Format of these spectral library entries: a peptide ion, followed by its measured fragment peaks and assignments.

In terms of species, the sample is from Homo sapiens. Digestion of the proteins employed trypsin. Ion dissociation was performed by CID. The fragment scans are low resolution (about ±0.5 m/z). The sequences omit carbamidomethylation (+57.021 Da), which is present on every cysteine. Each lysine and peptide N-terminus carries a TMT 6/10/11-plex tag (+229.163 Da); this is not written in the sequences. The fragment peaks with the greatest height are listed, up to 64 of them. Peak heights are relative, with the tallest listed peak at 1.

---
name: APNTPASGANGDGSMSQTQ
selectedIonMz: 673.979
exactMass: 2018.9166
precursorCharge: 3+
mzs: [248.09,301.22,355.82,382.46,391.36,425.70,434.76,445.20,454.37,463.17,463.97,490.01,498.85,503.79,512.46,555.84,559.23,576.23,584.48,594.20,595.25,602.82,611.20,612.63,613.35,614.30,619.47,620.45,625.52,632.99,642.03,650.39,656.35,662.23,686.90,695.79,705.01,713.95,720.26,738.28,761.31,762.09,770.57,779.38,780.22,781.39,782.47,814.08,822.99,853.42,868.57,869.58,878.16,887.11,892.22,910.39,919.93,928.87,937.65,996.44,1006.21,1007.13,1024.48,1110.65]
intensities: [0.10,0.05,0.04,0.03,0.10,0.03,0.09,0.08,0.23,0.16,0.03,0.04,0.31,0.02,0.03,0.07,0.03,0.04,0.12,0.07,0.03,0.04,0.06,0.04,0.27,0.04,0.06,0.03,0.04,0.08,0.08,0.04,0.31,1.00,0.05,0.08,0.14,0.08,0.04,0.07,0.03,0.04,0.22,0.04,0.03,0.16,0.03,0.05,0.10,0.03,0.08,0.06,0.17,0.09,0.06,0.10,0.04,0.21,0.44,0.04,0.02,0.04,0.09,0.03]
assignment: ["y2","b1",null,null,"b6++",null,"b7++","y4-H2O",null,"y4",null,null,"b9++",null,null,"b10++",null,"y5-H2O","b11++","y5",null,null,null,null,"b4","b4 iso1",null,null,null,"b12-H2O++",null,null,null,null,null,null,"b14-H2O++","b14++","y7-H2O","y7",null,null,"b15-H2O++","b15++",null,"b6","b6 iso1",null,"b16++","y8","b7",null,"b17-H2O++","b17++",null,"y9",null,null,"b18++","b9",null,null,"y10","b10"]
Match confidence: almost certain

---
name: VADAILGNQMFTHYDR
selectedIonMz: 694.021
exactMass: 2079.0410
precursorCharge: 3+
mzs: [295.81,376.35,407.00,420.06,453.20,485.41,492.64,515.21,516.13,541.10,547.83,549.21,556.27,556.94,568.34,581.62,586.30,587.29,589.03,590.23,591.45,605.97,606.88,613.11,614.02,621.85,622.78,626.35,634.76,635.46,645.92,650.37,671.23,673.27,676.44,679.40,682.70,685.51,688.12,699.37,700.43,729.87,783.82,800.47,806.02,812.46,813.48,814.49,815.16,838.29,839.30,869.48,870.48,896.96,918.19,945.76,953.64,954.53,969.45,970.60,983.52,1111.73,1268.51,1269.53]
intensities: [0.15,0.12,0.28,0.16,0.44,0.13,0.17,0.44,0.15,0.22,0.28,0.16,0.56,0.78,0.14,0.13,0.97,0.33,0.21,0.53,0.20,0.17,0.34,0.20,0.19,0.31,0.40,0.16,0.30,0.35,0.28,0.22,0.23,0.36,0.28,0.19,1.00,0.41,0.17,1.00,0.55,0.18,0.30,0.15,0.33,0.64,0.36,0.19,0.18,0.81,0.56,0.33,0.22,0.15,0.23,0.25,0.66,0.61,0.50,0.44,0.13,0.14,0.14,0.16]
assignment: ["y4++",null,null,null,"y3","y7++",null,"b3","b3 iso1",null,null,"y8++","b9++",null,"b4-H2O",null,"b4","b4 iso1",null,"y4",null,null,null,null,null,"b10++",null,null,"y10++",null,null,null,null,null,null,null,null,null,"precursor-H2O+++","b5","b5 iso1",null,"y13++",null,null,"b6","b6 iso1",null,null,"y6",null,"b7","b7 iso1",null,null,null,"b15++",null,"y7",null,"b8","b9","y10",null]
Match confidence: almost certain